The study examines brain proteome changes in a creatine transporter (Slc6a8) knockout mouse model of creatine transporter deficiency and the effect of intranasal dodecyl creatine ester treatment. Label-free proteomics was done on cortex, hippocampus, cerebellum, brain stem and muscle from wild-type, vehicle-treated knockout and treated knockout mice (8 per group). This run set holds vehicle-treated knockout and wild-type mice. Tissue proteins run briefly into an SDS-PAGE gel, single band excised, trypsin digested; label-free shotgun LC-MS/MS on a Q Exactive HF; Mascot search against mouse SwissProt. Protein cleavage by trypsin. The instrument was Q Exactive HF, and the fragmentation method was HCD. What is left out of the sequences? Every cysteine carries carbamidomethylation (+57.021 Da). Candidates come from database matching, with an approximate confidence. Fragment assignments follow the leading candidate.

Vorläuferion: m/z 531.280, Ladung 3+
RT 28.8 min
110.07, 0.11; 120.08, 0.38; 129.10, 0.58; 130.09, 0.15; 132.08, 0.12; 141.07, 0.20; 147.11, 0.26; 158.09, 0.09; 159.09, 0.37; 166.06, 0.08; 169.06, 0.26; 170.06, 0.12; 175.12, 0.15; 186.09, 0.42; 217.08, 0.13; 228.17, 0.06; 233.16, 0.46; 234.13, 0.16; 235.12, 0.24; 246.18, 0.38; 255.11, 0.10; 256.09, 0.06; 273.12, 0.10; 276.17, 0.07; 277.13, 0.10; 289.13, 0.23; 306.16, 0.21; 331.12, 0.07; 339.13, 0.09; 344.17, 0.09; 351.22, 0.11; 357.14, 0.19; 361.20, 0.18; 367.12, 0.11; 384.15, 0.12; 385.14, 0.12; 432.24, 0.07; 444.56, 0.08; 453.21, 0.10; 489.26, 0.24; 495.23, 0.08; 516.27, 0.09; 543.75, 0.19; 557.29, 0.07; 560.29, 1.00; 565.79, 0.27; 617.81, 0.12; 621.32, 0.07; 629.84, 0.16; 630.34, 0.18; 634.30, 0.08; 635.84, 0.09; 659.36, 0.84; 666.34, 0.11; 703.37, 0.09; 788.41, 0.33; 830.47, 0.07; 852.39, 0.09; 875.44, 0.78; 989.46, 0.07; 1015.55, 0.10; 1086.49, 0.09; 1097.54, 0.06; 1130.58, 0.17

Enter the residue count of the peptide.
Peptide length = 13 residues.

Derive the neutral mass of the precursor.
Using (m/z − 1.00728) × 3, the mass is 1590.818 Da.

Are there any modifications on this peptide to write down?
Modified: yes (deamidation on N4).

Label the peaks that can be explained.
* 147.11 = y_1
* 432.24 = y_4
* 351.22 = y_6²⁺
* 830.47 = y_7
* 1015.55 = y_9
* 1130.58 = y_10
* 565.79 = y_10²⁺
* 629.84 = y_11²⁺
* 703.37 = y_12²⁺
* 634.30 = b_5
* 129.10 = y_1-H2O
* 130.09 = y_1-NH3
* 621.32 = y_11-NH3²⁺
* 306.16 = a_2
* 120.08 = F immonium
* 159.09 = W immonium

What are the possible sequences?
{"WFKN[+0.9840]GQEIRPSTK": "99%"}

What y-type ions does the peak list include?
y1, y4, y6, y7, y9, y10, y11 and y12.